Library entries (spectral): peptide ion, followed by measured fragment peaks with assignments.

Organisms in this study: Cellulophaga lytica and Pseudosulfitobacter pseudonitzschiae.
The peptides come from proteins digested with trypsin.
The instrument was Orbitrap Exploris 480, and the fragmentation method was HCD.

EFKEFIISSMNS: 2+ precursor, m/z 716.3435
220.093/9999 <y2>
203.066/8924 <y2-NH3>
104.053/8331 <imm. M>
776.399/7363 <b6-H2O>
794.408/7132 <b6>
863.460/6360
649.368/6002
129.102/5908
202.082/4867 <y2-H2O>
907.494/4362 <b7>
1043.397/4210
136.076/3850
334.106/3771 <y3-NH3>
748.422/3632
246.091/3477 <int(MN)>
681.324/3251 <b5>
518.299/3242 <int(KEFI)>
516.246/3135 <b4-H2O>
663.312/3108 <b5-H2O>
385.257/2941
420.155/2916 <y4-H2O>
889.482/2843 <b7-H2O>
508.171/2732 <y5-NH3>
421.140/2722 <y4-NH3>
534.256/2553 <b4>
1081.550/2538 <b9>
631.384/2532
548.320/2468
1063.543/2466 <b9-H2O>
333.123/2431 <y3-H2O>
351.133/2406 <y3>
249.124/2312 <a2>
120.081/2012 <imm. F>
991.527/1946
416.176/1930
405.214/1901 <b3>
288.102/1878
1044.387/1831
390.203/1821 <int(EFI)>
285.135/1765
387.203/1695 <b3-H2O>
994.528/1664 <b8>
765.306/1648
277.118/1554 <b2>
525.196/1525 <y5>
918.562/1497
507.185/1482 <y5-H2O>
919.547/1480
175.119/1465
191.085/1457 <int(SM-CO)>
219.079/1428 <int(SM)>
638.279/1326 <y6>
805.457/1268
1045.554/1247
708.276/1233
861.495/1223
1075.635/1211
621.263/1203
500.291/1186
752.329/1175
186.040/1152
976.514/1125 <b8-H2O>
523.272/1113
933.443/1112
Conf.: confident

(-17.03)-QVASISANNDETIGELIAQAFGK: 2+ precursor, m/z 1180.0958
1033.569/9999 <y10>
621.336/8891 <y6>
464.251/5239 <b5-H2O>
422.240/5209 <y4>
369.177/3867 <b4>
351.166/3654 <b4-H2O>
351.205/3169 <y3>
204.134/3061 <y2>
734.420/3042 <y7>
551.285/2910 <b6-H2O>
550.299/2829 <y5>
1146.657/2575 <y11>
847.505/2566 <y8>
1247.701/2362 <y12>
436.255/2324
482.260/2103 <b5>
569.294/2024 <b6>
1720.851/1443 <b17-H2O>
282.145/1348 <b3>
454.266/1315 <a5>
533.274/1280 <y5-NH3>
1719.865/1232 <y16>
1491.777/1229 <y14>
1376.735/1229 <y13>
341.183/1204 <a4>
1877.941/1123 <y18>
976.550/1081 <y9>
502.191/1019
1492.761/1001
714.266/925
1605.828/919 <y15>
868.420/877 <b9>
1178.490/818
715.260/817
697.244/781
1308.615/736 <b13-H2O>
155.118/724
129.102/721 <y1-H2O>
631.230/685
1790.890/683 <y17>
827.338/678
1095.457/662 <b11-NH3>
732.281/648
623.326/570
614.208/561
683.375/554
131.082/544
810.326/544
754.379/515 <b8>
556.202/513
271.141/507 <int(AQA)>
270.145/501 <int(SIS-H2O)>
1196.518/494 <b12-NH3>
186.125/494 <y2-H2O>
147.113/483 <y1>
1291.598/477
1112.489/465 <b11>
532.288/462
288.157/446 <int(SIS)>
1195.528/435 <b12-H2O>
1031.442/411
141.066/403
604.310/394 <y6-NH3>
983.440/393 <b10>
Conf.: confident

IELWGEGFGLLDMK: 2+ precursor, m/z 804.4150
243.134/9999 <b2>
1066.524/7558 <y10>
1252.609/3427 <y11>
215.139/3252 <a2>
356.219/3195 <b3>
880.459/3130 <y8>
159.092/2077 <imm. W>
676.374/1680 <y6>
278.153/1468 <y2>
506.267/1346 <y4>
272.177/1328 <int(LW-CO)>
1365.700/1317 <y12>
393.182/1307 <y3>
300.170/1078 <int(LW)>
1009.511/945 <y9>
823.442/842 <y7>
129.102/803 <y1-H2O>
141.102/769
542.297/699 <b4>
618.297/692 <y11-NH3(2+)>
147.114/691 <y1>
626.812/618 <y11(2+)>
975.463/529
187.087/493
1010.502/491
120.080/485 <imm. F>
486.234/464 <int(ELWG)>
373.152/458 <int(WGE)>
789.375/456
514.305/437 <a4>
132.082/386
1011.490/386
599.319/355 <b5>
375.204/353 <int(GFGL)>
136.076/344
429.210/334
1048.539/334
619.345/321 <y5>
674.343/317 <y12-H2O(2+)>
719.379/315
276.166/309
199.180/302
1090.523/298
250.367/286
143.543/276
118.506/269
130.065/269
448.220/257
143.117/242
108.582/238
Conf.: confident